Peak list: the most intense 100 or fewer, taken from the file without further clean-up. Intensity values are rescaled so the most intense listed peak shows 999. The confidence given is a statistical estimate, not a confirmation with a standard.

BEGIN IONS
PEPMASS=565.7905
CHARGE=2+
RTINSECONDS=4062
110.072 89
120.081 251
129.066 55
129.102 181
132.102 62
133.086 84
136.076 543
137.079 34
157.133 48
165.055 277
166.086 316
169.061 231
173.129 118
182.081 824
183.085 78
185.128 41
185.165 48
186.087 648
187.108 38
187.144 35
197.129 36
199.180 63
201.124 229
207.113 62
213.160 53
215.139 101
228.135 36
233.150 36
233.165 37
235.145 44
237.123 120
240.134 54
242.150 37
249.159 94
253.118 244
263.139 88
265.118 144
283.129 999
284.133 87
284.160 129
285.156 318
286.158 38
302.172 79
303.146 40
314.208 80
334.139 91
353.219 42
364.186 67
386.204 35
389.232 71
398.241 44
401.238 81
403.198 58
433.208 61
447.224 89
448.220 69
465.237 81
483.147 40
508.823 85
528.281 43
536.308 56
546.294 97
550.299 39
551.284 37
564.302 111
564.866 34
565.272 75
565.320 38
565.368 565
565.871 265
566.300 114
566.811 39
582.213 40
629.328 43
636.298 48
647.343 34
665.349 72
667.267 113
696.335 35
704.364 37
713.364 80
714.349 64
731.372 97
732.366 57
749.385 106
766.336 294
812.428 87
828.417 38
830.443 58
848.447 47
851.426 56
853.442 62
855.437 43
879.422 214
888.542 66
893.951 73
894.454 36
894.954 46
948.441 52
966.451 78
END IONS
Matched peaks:
| m/z | ion |
|---|---|
| 182.081 | y1 +Y |
| 283.129 | y2 +T |
| 186.087 | b2 +GQ |
| 285.156 | b3 +V |
| 448.220 | b4 +Y |
| 636.298 | b6 +ST |
| 749.385 | b7 +L |
| 848.447 | b8 +V |
| 265.118 | y2-H2O |
| 364.186 | y3-H2O |
| 665.349 | y6-H2O |
| 828.417 | y7-H2O |
| 169.061 | b2-NH3 |
| 731.372 | b7-H2O |
| 830.443 | b8-H2O |
| 173.129 | internal VT-CO |
| 185.165 | internal LV-CO |
| 187.144 | internal TL-CO |
| 197.129 | internal TL-H2O |
| 201.124 | internal VT |
| 213.160 | internal LV |
| 215.139 | internal TL |
| 228.135 | internal QV |
| 235.145 | internal VY-CO |
| 263.139 | internal VY |
| 284.160 | internal STL-H2O |
| 302.172 | internal STL |
| 314.208 | internal TLV |
| 401.238 | internal STLV |
| 465.237 | internal YSTL |
| 136.076 | imm Y |
| 137.079 | imm Y 13C |
| 183.085 | y1 13C |
| 284.133 | y2 13C |
| 286.158 | b3 13C |
Plausible peptides:
1. GQVYSTLVTY: very strong, 99%
Modifications: none
Elemental formula: C52H79N11O17
Calculated mass: 1129.5655 Da
Error: +0.8 ppm
Intensity explained: 49%
Protein match: Apolipoprotein B-100 (APOB, P04114)
Location: 2540-2549
Residues the ladder does not order: G1-Q2, S5-T6

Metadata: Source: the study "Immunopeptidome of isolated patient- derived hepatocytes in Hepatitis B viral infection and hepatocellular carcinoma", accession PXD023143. Taxon: Homo sapiens. Sample conditions: extract: HLA-I bound peptides (immunoprecipitation). No protease step here; the peptides were measured undigested. Acquisition details: instrument Orbitrap Fusion Lumos, fragmentation HCD.